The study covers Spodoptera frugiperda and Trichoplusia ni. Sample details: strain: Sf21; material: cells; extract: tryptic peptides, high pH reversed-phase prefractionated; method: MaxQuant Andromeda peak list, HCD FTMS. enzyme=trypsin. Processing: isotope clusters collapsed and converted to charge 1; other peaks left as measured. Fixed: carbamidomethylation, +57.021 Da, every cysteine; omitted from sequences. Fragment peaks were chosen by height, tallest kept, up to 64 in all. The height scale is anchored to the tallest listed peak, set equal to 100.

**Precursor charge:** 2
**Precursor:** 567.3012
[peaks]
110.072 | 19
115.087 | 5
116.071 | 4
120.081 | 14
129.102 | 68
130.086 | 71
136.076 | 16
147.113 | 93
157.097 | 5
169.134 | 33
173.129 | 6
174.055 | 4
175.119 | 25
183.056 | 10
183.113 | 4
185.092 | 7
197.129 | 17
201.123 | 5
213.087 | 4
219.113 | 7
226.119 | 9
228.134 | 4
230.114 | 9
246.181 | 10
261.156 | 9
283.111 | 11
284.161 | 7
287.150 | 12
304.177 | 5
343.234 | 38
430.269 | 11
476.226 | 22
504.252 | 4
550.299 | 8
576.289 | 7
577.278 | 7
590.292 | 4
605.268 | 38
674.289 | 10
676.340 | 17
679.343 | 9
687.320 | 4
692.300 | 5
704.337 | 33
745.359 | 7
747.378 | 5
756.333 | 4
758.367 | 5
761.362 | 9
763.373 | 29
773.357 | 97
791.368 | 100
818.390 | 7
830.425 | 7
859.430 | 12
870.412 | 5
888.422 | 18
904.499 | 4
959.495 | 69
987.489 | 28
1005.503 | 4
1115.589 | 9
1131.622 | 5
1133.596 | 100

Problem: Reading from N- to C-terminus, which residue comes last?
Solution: Lysine, K.

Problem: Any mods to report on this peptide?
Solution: No.

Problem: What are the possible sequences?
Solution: FRGDEVSPVK
Match probability: 99%

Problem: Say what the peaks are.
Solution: immonium F 120.081; y1-H2O 129.102; y1-NH3 130.086; y1 147.113; int SP-CO 157.097; int PV-CO 169.134; int SP 185.092; int PV 197.129; y2 246.181; int VSP 284.161; b2-NH3 287.150; b2 304.177; y3 343.234; y4 430.269; b4 476.226; b5 605.268; a6 676.340; b6 704.337; a7 763.373; b7-H2O 773.357; b7 791.368; y8 830.425; b8-H2O 870.412; b8 888.422; a9 959.495; b9 987.489; prec 1133.596